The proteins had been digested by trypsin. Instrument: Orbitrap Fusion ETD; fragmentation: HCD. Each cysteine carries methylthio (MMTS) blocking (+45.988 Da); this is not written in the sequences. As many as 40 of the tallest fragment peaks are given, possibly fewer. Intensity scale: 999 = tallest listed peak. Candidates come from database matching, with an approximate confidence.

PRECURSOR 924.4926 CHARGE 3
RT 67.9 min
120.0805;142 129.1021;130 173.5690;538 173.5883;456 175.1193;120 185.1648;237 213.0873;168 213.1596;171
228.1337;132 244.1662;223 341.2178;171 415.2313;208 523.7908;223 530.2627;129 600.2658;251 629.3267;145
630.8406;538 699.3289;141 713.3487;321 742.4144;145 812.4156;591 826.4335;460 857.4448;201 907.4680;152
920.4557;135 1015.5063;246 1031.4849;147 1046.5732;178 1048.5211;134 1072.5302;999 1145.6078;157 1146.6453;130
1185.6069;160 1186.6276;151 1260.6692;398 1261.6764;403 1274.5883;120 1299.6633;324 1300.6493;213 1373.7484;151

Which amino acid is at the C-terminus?
K, lysine.

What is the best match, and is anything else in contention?
VLQVLHQNNVDLVNIGGTDIVDGNPK
Confidence: high, 99%
Close rivals: none in contention

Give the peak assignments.
y1-H2O at 129.10; a2 at 185.16; b2 at 213.16; QV internal at 228.13; y2 at 244.17; b3 at 341.22; y4 at 415.23; b9++ at 523.79; y5 at 530.26; y6 at 629.33; b11++ at 630.84; y7 at 742.41; y8 at 857.44; y10 at 1015.51; b9 at 1046.57; y11 at 1072.53; y12 at 1185.61; b11 at 1260.67; b11 isotope at 1261.68; y13 at 1299.66; b12 at 1373.75

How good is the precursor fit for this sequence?
Error -1.9 ppm vs. calculated m/z 924.4944.